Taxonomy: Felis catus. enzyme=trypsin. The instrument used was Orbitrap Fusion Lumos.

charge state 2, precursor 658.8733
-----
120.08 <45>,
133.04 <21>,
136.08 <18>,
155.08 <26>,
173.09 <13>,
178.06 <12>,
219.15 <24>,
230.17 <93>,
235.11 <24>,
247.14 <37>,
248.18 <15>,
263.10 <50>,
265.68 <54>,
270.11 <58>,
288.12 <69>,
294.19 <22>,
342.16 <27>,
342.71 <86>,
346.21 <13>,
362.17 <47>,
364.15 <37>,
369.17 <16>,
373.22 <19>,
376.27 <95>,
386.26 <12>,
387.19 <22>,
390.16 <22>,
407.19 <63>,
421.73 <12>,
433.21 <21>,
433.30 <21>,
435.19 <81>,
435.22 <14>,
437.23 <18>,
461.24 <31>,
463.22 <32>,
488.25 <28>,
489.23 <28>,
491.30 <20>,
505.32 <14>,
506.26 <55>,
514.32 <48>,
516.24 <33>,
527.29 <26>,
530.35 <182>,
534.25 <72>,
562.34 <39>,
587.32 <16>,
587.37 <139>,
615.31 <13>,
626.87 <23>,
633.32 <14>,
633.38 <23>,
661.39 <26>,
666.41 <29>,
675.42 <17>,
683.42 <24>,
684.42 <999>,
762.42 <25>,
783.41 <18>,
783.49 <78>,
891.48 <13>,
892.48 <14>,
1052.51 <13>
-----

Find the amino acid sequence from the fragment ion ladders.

The 2+ precursor at m/z 658.8733 corresponds to a neutral mass of 1315.732 Da.

Starting from water plus a proton (19.018), the y series reads from the C-terminus:
y1 376.27: +357.25 = K(+229.16)
y2 433.30: +57.03 = G
y3 530.35: +97.05 = P
y4 587.37: +57.02 = G
y5 684.42: +97.05 = P
y6 783.49: +99.07 = V
The whole peptide (MH+) lies 533.25 above the last y ion, matching residues left unassigned

b series from the N-terminal end, starting value H+ (1.007):
b2 173.09: +172.08 = possibly A + T (order not shown)
b3 288.12: +115.03 = D
b4 435.19: +147.07 = F
b5 534.25: +99.06 = V
b6 633.32: +99.07 = V

Sequence with mass gaps: <172.08>DFVVPGPGK(tmt).

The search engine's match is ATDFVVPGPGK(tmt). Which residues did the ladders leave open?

172.08 Da is AT, whose residues add up to 172.085.
The peptide's calculated mass is 1315.734 Da.

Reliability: near certain, 99%
Interpreted peaks: 120.08 immonium F, 155.08 b2-H2O, 173.09 b2, 219.15 int FV-CO, 230.17 cleaved tag, 235.11 int DF-CO, 247.14 int FV, 263.10 int DF, 270.11 b3-H2O, 288.12 b3, 342.71 y5++, 346.21 int FVV, 362.17 int DFV, 364.15 int TDF, 376.27 y1, 407.19 a4, 433.30 y2, 435.19 b4, 461.24 int DFVV, 463.22 int TDFV, 506.26 a5, 516.24 b5-H2O, 530.35 y3, 534.25 b5, 587.37 y4, 615.31 b6-H2O, 633.32 b6, 684.42 y5, 783.49 y6